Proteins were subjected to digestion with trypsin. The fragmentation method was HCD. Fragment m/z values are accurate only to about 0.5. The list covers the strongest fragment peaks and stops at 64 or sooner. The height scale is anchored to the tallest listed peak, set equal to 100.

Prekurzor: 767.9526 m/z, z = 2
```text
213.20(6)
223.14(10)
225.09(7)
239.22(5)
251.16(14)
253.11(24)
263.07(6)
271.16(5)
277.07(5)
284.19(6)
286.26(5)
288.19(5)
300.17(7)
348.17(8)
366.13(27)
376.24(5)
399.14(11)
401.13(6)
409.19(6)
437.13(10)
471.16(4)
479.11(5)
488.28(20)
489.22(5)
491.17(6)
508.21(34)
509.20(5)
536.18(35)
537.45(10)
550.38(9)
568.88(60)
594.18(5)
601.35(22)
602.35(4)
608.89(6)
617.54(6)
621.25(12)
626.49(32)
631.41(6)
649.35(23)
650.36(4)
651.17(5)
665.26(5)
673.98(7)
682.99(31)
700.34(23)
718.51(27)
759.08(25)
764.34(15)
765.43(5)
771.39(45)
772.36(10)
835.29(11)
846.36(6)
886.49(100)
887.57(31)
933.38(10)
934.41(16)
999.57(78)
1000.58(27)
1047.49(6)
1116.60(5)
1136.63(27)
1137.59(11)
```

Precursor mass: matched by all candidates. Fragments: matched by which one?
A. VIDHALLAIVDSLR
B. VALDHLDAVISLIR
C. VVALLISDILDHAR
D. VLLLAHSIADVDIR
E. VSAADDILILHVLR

Final answer: B, VALDHLDAVISLIR.

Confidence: near certain
Ion assignments: 886.49 = y8, 999.57 = y9, 568.88 = y10++, 771.39 = y7, 536.18 = b5, 508.21 = a5, 626.49 = y11++, 887.57 = y8 13C, 682.99 = y12++, 1000.58 = y9 13C, 718.51 = y13++, 1136.63 = y10, 759.08 = precursor-H2O++, 700.34 = y6, 649.35 = b6, 601.35 = y5, 488.28 = y4, 934.41 = b9, 764.34 = b7, 621.25 = a6, 1137.59 = y10 13C, 399.14 = b4, 835.29 = b8, 772.36 = y7 13C, 284.19 = b3, 1047.49 = b10, 401.13 = y3, 631.41 = b6-H2O, 288.19 = y2, 1116.60 = b11-H2O, 271.16 = y2-NH3, 489.22 = y4 13C, 765.43 = b7 13C, 650.36 = b6 13C, 602.35 = y5 13C, 471.16 = y4-NH3